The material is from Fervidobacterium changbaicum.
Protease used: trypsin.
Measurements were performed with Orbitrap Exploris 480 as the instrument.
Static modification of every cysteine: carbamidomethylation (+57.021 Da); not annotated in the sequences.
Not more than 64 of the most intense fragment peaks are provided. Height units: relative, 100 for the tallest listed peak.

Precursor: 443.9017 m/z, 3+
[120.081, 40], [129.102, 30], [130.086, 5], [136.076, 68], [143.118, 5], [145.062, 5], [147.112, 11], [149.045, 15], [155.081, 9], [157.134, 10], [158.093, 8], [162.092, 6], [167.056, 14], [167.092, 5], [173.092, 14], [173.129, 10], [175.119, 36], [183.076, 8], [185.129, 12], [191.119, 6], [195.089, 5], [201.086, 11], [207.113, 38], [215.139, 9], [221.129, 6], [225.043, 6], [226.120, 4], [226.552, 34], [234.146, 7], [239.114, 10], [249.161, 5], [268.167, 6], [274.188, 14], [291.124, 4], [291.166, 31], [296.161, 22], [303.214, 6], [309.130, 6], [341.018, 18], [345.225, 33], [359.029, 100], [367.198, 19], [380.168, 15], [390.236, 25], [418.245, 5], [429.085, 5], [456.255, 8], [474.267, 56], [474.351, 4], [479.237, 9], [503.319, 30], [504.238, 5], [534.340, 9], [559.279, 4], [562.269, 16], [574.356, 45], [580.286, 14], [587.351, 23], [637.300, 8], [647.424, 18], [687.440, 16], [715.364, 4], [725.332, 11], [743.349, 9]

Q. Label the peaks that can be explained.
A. 175.119: y1, 345.225: y3, 474.267: y4, 587.351: y5, 309.130: b3, 380.168: b4, 479.237: b5, 580.286: b6, 743.349: b7, 158.093: y1-NH3, 456.255: y4-H2O, 367.198: y6-NH3 2+, 562.269: b6-H2O, 725.332: b7-H2O, 136.076: Y immonium

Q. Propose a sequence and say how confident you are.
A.
* NGHAVTYIEGLR (prob. 99%)

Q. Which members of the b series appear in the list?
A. b3, b4, b5, b6 and b7.